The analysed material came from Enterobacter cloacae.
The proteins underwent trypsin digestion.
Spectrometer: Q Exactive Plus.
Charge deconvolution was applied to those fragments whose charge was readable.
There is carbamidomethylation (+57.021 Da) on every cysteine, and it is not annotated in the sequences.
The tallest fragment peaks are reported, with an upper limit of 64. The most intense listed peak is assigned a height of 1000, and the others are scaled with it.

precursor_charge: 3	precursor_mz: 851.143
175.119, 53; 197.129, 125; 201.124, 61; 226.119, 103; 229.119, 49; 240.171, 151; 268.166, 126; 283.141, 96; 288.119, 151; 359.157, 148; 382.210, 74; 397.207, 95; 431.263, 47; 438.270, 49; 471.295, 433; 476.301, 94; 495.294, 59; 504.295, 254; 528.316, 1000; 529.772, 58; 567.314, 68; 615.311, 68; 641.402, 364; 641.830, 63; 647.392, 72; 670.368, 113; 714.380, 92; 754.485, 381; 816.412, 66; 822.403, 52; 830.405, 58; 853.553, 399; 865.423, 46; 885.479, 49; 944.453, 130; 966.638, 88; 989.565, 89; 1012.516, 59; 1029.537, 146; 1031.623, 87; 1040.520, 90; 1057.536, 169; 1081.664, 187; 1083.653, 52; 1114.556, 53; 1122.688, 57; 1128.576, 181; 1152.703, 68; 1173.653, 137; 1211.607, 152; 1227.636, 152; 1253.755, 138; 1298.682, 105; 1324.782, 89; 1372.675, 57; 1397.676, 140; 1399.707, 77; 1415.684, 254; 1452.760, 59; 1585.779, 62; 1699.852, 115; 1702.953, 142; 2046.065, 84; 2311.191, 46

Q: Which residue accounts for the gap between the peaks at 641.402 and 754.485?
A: The match is leucine or isoleucine (L/I): gap 113.083, residue mass 113.084.

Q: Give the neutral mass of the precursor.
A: It is 2550.407 Da, since (m/z − 1.00728) × 3 gives that value.

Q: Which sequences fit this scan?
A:
  AVPVAEFK[Carbamyl]DNIATADIVLLGPQVK, fairly high

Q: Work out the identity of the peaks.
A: internal VP (197.129); internal DI-28 (201.124); internal PQ (226.119); internal DI (229.119); a3 (240.171); b3 (268.166); internal GPQ (283.141); internal TAD (288.119); internal ATAD (359.157); internal GPQV (382.210); internal PVAE (397.207); b5 (438.270); y4 (471.295); y5 (528.316); b6 (567.314); y6 (641.402); b7 (714.380); y7 (754.485); y8 (853.553); b8 (885.479); y9 (966.638); y10 (1081.664); b10 (1114.556); y11 (1152.703); b11 (1227.636); y12 (1253.755); b12 (1298.682); y13 (1324.782); b13 (1399.707); b14-18 (1452.760); b15 (1585.779)

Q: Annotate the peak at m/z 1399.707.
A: The ion b13 accounts for m/z 1399.707: the first 13 residues (AVPVAEFKDNIAT), charge 1+.

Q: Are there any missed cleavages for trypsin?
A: None.

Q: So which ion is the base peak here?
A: Identity of m/z 528.316: y5 - the last 5 residues (GPQVK), charge 1+.

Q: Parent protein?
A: PTS sugar transporter subunit IIB (DA103_01280, A0A145QSG6), residues 36 to 59 (not unique: other genes encoding it, 2).